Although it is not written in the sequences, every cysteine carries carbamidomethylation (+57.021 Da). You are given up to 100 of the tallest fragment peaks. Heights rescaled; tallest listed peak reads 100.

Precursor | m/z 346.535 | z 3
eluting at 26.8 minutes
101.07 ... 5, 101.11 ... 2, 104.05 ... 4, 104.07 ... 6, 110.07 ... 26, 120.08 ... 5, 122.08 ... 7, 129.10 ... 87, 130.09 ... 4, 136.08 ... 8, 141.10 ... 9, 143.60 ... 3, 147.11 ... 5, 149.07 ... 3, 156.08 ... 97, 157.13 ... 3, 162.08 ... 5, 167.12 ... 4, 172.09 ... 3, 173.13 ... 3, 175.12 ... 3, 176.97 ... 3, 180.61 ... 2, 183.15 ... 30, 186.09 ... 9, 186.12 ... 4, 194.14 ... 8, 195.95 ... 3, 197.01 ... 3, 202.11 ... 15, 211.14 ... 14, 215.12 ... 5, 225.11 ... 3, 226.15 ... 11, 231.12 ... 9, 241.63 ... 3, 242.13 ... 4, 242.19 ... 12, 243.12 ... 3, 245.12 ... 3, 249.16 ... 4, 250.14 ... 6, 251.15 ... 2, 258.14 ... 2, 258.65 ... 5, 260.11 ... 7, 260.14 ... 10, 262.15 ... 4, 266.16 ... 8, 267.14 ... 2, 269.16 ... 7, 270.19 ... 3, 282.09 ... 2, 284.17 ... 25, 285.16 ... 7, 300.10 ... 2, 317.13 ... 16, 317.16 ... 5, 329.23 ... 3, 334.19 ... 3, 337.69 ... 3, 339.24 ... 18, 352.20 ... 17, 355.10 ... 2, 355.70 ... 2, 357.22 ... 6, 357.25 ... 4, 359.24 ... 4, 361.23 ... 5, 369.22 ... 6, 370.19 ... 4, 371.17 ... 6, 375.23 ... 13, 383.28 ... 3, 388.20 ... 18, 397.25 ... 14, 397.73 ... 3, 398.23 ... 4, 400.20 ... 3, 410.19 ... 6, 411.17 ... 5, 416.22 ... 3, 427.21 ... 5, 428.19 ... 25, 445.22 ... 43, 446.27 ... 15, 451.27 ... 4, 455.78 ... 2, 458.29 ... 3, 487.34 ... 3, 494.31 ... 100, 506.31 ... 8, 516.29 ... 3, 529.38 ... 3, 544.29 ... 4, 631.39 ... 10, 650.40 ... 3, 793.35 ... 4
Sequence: KMQGVPLKH
Confidence: very strong
Elemental formula: C46H80N14O11S | Theoretical neutral mass: 1036.5852 Da | Intensity explained: 56% | Cleavages seen: 7 of 8 | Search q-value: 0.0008 | From protein: DNA-binding protein SATB1 (SATB1, Q01826) | Residues: 51-59 | Neutral mass: 1036.583 Da
Assigned peaks: 101.07 immonium Q, 101.11 a1, 104.05 immonium M, 110.07 immonium H, 156.08 y1, 183.15 internal PL-28, 186.09 internal QG, 211.14 internal PL, 242.13 b2-18, 242.19 internal LK, 243.12 b2-17, 260.11 internal MQ, 260.14 b2, 266.16 y2-18, 267.14 y2-17, 284.17 y2, 285.16 internal QGV, 317.13 internal MQG, 339.24 internal PLK, 370.19 b3-18, 371.17 b3-17, 388.20 b3, 397.25 y3, 427.21 b4-18, 428.19 b4-17, 445.22 b4, 494.31 y4, 516.29 a5, 544.29 b5, 650.40 y6

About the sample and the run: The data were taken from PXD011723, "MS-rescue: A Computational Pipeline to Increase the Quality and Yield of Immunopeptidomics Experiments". Sampled organism(s): Homo sapiens. The experiment did not involve protease digestion of the sample. For these measurements the instrument was Orbitrap Fusion Lumos.